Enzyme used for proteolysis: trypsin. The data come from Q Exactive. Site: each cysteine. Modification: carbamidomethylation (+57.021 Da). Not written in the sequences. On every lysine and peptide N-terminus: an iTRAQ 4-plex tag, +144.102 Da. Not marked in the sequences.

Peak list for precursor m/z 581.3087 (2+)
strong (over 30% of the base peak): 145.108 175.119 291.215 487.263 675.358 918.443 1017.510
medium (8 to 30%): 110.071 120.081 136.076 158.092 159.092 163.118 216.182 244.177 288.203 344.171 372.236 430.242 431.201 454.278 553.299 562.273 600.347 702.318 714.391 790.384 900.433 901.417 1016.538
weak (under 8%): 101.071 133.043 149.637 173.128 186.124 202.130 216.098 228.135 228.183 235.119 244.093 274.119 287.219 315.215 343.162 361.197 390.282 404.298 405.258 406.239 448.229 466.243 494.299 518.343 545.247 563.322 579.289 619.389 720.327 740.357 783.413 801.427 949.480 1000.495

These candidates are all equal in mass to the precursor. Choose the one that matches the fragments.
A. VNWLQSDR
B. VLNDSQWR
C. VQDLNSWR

Candidate C, VQDLNSWR.

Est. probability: 99%
Annotated peaks: y(7) (918.443) | y(5) (675.358) | tag ion (145.108) | y(1) (175.119) | b(3) (487.263) | y(6) (790.384) | imm(W) (159.092) | b(1) (244.177) | a(1) (216.182) | y(7)-NH3 (901.417) | b(4) (600.347) | b(5) (714.391) | y(1)-NH3 (158.092) | y(4) (562.273) | y(2)-NH3 (344.171) | y(7)-H2O (900.433) | y(3)-NH3 (431.201) | b(2) (372.236) | y(4)-NH3 (545.247) | b(6) (801.427) | y(2) (361.197) | b(6)-H2O (783.413) | internal SW (274.119) | y(3) (448.229) | internal LN (228.135) | internal DLN (343.162) | internal QD (244.093) | imm(Q) (101.071) | internal QD-CO (216.098)